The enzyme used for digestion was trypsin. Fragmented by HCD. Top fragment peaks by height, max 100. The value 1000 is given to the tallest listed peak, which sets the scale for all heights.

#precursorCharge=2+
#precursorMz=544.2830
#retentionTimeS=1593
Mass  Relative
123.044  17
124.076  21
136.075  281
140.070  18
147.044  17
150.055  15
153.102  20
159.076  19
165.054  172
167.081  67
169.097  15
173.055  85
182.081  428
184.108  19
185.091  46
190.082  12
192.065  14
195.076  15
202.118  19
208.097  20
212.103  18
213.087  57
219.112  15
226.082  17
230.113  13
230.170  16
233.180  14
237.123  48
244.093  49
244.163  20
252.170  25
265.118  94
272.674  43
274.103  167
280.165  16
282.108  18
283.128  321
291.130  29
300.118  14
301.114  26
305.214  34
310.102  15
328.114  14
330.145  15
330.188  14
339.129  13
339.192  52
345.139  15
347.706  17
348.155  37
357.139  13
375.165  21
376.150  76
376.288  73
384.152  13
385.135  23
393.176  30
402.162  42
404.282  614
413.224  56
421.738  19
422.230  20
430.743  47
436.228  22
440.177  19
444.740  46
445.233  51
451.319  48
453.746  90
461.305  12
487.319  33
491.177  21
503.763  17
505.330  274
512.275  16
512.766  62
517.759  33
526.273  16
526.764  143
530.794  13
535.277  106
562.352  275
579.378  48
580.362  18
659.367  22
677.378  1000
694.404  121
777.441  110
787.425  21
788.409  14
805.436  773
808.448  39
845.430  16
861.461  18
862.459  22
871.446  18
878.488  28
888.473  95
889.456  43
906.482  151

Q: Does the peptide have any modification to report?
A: Yes; a TMTpro tag on the N-terminus.

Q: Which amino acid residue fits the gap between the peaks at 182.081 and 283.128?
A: That is a gap of 101.047, so it matches threonine (T) (residue mass 101.048).

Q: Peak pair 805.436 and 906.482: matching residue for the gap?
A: The interval measures 101.046 and matches threonine (T), residue mass 101.048.

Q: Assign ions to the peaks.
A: {"y1 +Y": 182.081, "y2 +T": 283.128, "b1 +(tmtpro)-V": 404.282, "b2 +T": 505.330, "b3 +G": 562.352, "b4 +D": 677.378, "b5 +Q": 805.436, "b6 +T": 906.482, "y2-H2O": 265.118, "y3-H2O": 393.176, "b2-H2O": 487.319, "b4-H2O": 659.367, "b5-H2O": 787.425, "b5-NH3": 788.409, "b6-H2O": 888.473, "b6-NH3": 889.456, "a1": 376.288, "a5": 777.441, "a6": 878.488, "precursor-H2O 2+": 535.277, "int. TG": 159.076, "int. GD": 173.055, "int. QT-CO": 202.118, "int. QT-H2O": 212.103, "int. QT": 230.113, "int. DQ": 244.093, "int. TGD": 274.103, "int. GDQ": 301.114, "int. DQT": 345.139, "int. TGDQ": 402.162, "immonium Y": 136.075, "tag ion": 305.214}

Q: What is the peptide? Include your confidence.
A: (tmtpro)-VTGDQTY
Reliability: firm, 99%

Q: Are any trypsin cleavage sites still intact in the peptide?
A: No missed cleavages.

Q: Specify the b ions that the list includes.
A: b1, b2, b3, b4, b5 and b6.

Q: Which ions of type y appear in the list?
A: y1 and y2.

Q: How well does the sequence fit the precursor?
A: The m/z should be 544.2832 in theory, so the error is -0.3 ppm.